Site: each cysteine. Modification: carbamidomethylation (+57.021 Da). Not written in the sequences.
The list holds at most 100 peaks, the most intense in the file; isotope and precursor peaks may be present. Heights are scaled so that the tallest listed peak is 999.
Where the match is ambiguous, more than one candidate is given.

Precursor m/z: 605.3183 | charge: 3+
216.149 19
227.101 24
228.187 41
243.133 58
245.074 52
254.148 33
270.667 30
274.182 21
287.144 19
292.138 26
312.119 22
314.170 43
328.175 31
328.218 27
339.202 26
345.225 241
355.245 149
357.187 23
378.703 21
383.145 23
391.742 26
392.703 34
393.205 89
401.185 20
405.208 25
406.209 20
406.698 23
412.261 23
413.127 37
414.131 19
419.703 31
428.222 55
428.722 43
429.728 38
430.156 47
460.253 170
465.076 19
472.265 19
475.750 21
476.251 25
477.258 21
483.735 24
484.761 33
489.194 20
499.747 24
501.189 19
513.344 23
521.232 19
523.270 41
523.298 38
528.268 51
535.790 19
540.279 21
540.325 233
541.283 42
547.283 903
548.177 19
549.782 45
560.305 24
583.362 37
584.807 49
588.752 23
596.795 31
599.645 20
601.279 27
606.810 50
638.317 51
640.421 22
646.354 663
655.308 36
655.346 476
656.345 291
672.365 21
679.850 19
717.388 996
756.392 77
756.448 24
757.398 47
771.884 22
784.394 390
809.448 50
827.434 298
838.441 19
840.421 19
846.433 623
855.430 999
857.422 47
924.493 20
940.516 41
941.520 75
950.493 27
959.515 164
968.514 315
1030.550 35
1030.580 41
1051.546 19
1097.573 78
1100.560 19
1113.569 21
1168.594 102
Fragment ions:
274.182 → y2 +VR
345.225 → y3 +A
460.253 → y4 +D
547.283 → y5 +S
646.354 → y6 +V
717.388 → y7 +A
846.433 → y8 +E
959.515 → y9 +L
1030.550 → y10 +A
355.245 → b3 +RVV
412.261 → b4 +G
540.325 → b5 +Q
270.667 → b5++
655.346 → b6 +D
328.175 → b6++
784.394 → b7 +E
392.703 → b7++
855.430 → b8 +A
428.222 → b8++
968.514 → b9 +L
484.761 → b9++
1097.573 → b10 +E
1168.594 → b11 +A
584.807 → b11++
523.298 → b5-NH3
638.317 → b6-NH3
419.703 → b8-NH3++
950.493 → b9-H2O
475.750 → b9-H2O++
476.251 → b9-NH3++
540.279 → b10-H2O++
827.434 → a8
940.516 → a9
599.645 → p-NH3+++
243.133 → int. LE
245.074 → int. DE
314.170 → int. EAL
430.156 → int. GQDE
428.722 → b8++ isotope
656.345 → b6 isotope
Best candidate: RVVGQDEALEAVSDAVR
Posterior probability: 99%
Modifications: none; Monoisotopic mass: 1812.9330 Da; Mass error: +0.0 ppm; Explained intensity: 82%; Bonds covered: 13 of 16; Neutral mass: 1812.933 Da; Specificity: one end was not made by the enzyme; Residues the ladder does not order: R1-V3, V16-R17

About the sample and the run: Organism of origin: Caulobacter vibrioides NA1000. Conditions of this sample: strain: NA1000; material: whole cells. Protein digestion was performed with trypsin. Acquired on timsTOF Pro.